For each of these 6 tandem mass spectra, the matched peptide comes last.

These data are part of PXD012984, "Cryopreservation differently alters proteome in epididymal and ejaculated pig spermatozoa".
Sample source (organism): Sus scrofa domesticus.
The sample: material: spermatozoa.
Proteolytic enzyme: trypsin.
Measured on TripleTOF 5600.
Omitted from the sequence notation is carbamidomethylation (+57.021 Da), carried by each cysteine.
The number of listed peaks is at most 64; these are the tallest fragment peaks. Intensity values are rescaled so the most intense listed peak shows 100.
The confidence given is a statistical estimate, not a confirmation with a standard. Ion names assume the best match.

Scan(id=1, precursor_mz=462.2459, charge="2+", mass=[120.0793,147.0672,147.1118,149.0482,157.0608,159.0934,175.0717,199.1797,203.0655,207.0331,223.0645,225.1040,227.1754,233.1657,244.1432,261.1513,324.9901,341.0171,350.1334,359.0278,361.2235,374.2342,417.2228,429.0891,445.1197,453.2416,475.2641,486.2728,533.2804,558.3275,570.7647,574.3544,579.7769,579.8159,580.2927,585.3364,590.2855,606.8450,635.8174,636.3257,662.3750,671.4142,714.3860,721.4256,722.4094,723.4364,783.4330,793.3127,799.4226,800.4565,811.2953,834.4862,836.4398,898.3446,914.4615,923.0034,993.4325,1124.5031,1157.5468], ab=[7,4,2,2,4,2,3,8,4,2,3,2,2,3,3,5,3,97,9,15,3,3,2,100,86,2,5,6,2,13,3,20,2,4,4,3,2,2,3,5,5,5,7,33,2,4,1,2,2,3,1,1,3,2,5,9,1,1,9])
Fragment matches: 120.0793 imm F, 147.1118 y1, 175.0717 a2, 203.0655 b2, 261.1513 y2, 350.1334 b3, 374.2342 y3, 453.2416 prec-H2O++, 574.3544 y5, 721.4256 y6, 836.4398 y7
Peptide matches:
- SDFISINK, probability 98%

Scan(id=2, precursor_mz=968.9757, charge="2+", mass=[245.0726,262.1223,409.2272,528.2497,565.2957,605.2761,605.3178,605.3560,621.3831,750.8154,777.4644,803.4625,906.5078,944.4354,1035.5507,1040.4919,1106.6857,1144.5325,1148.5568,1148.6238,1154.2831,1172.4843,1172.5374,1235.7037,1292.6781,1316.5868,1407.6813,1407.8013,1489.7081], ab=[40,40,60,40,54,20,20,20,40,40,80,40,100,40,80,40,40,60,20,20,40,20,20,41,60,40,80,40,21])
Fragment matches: 409.2272 y3, 621.3831 y5, 777.4644 y7, 906.5078 y8, 1035.5507 y9, 1148.6238 y10, 1292.6781 y12, 1316.5868 b13
Peptide matches:
- LSAEEDGSLEEGVVIYAR, probability 90%
Protein: Protein MENT (C4H1orf56, A0A8D0XNL4)

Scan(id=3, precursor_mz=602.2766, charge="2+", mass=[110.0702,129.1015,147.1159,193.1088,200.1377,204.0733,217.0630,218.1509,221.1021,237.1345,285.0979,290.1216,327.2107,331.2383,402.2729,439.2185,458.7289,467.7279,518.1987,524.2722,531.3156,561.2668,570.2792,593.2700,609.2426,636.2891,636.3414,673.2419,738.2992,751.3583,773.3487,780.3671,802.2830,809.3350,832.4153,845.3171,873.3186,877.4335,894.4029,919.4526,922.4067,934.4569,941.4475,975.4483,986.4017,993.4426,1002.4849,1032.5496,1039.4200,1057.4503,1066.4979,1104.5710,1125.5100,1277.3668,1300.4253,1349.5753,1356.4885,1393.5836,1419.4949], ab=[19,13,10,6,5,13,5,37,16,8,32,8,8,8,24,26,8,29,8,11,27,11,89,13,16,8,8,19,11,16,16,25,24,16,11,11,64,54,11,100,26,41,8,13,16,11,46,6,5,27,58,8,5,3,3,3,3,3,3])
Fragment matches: 110.0702 imm H, 129.1015 y1-H2O, 218.1509 y2, 221.1021 b2-CH4SO, 285.0979 b2, 331.2383 y3, 402.2729 y4, 531.3156 y5, 570.2792 prec-CH4SO++, 593.2700 prec-H2O++, 609.2426 b5-CH4SO, 673.2419 b5, 802.2830 b6, 832.4153 y7, 873.3186 b7, 919.4526 y8, 922.4067 b8-CH4SO, 986.4017 b8, 993.4426 b9-CH4SO, 1039.4200 b9-H2O, 1057.4503 b9, 1066.4979 y9
Peptide matches:
- HM(ox)SWDEALAK, probability 99%

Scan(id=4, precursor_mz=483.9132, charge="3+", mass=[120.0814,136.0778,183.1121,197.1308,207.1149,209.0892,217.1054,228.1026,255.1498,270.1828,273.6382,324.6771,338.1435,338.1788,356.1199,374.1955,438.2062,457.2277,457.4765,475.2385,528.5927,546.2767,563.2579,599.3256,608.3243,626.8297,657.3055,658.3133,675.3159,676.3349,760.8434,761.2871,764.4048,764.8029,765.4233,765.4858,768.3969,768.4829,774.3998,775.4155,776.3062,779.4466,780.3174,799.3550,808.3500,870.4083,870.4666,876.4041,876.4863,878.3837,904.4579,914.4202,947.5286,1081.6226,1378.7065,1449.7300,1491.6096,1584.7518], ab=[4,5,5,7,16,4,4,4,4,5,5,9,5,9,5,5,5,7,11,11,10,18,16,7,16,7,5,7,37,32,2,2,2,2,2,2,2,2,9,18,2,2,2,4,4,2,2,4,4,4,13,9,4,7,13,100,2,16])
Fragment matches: 136.0778 imm Y, 207.1149 a2, 273.6382 y4++, 338.1435 internal-EAH, 338.1788 y2, 457.2277 y3-H2O, 475.2385 y3, 546.2767 y4, 563.2579 b5, 608.3243 y10++, 657.3055 y5-H2O, 675.3159 y5, 676.3349 b6, 774.3998 y6, 775.4155 b7, 904.4579 b8, 1378.7065 y11, 1449.7300 prec
Peptide matches:
- AYGRDIVEAHYR, probability 99%

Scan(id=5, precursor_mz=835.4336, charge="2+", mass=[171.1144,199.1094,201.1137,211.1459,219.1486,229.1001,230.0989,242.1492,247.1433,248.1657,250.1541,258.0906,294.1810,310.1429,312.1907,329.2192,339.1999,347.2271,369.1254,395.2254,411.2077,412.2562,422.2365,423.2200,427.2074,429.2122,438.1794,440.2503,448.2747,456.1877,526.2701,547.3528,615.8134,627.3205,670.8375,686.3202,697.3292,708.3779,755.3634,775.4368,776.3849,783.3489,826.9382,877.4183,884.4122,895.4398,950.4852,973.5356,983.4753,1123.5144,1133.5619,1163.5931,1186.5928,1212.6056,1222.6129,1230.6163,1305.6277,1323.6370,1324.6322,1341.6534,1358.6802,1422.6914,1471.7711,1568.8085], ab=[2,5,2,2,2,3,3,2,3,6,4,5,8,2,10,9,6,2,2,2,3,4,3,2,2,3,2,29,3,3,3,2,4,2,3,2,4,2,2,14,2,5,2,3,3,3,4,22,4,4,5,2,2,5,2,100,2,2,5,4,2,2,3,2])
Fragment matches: 171.1144 a2, 199.1094 b2, 229.1001 internal-PM, 242.1492 internal-LQ, 258.0906 internal-PC, 294.1810 b3-H2O, 312.1907 b3, 329.2192 y3-H2O, 339.1999 internal-PLQ, 347.2271 y3, 412.2562 a4, 422.2365 b4-H2O, 423.2200 b4-NH3, 429.2122 internal-TPMV, 440.2503 b4, 448.2747 y4, 456.1877 internal-PCPT, 526.2701 internal-PTPMV, 547.3528 y5, 615.8134 y11++, 670.8375 y12-H2O++, 697.3292 b6, 775.4368 y7, 776.3849 b7-H2O, 877.4183 b8-H2O, 895.4398 b8, 973.5356 y9, 1123.5144 b10, 1133.5619 y10, 1212.6056 y11-H2O, 1222.6129 b11, 1230.6163 y11, 1305.6277 b12-H2O, 1323.6370 b12, 1341.6534 y12-NH3, 1358.6802 y12, 1422.6914 b13, 1471.7711 y13, 1568.8085 y14
Peptide matches:
- TPLQPCPTPMVTVTK, probability 99%

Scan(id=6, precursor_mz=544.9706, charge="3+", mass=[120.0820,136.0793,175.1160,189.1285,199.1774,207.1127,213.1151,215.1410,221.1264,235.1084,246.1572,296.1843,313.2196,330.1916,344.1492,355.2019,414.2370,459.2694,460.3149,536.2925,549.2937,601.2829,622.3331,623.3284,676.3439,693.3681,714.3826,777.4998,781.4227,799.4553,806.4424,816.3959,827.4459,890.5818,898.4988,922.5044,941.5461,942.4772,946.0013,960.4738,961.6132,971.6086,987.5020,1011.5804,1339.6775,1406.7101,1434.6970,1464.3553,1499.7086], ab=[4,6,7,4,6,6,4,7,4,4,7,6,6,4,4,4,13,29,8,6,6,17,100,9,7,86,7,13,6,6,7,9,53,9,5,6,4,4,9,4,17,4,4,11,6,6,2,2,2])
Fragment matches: 175.1160 y1, 199.1774 a2, 207.1127 internal-AY-CO, 235.1084 internal-AY, 246.1572 y2, 414.2370 b7++, 459.2694 y4, 622.3331 y5, 676.3439 y6-NH3, 693.3681 y6, 799.4553 a7, 806.4424 y7, 827.4459 b7, 1011.5804 b9, 1406.7101 y12
Peptide matches:
- LIKEVDEIAYNVAR, probability 99%
Protein: Tektin (TEKT1, A0A4X1ULV5)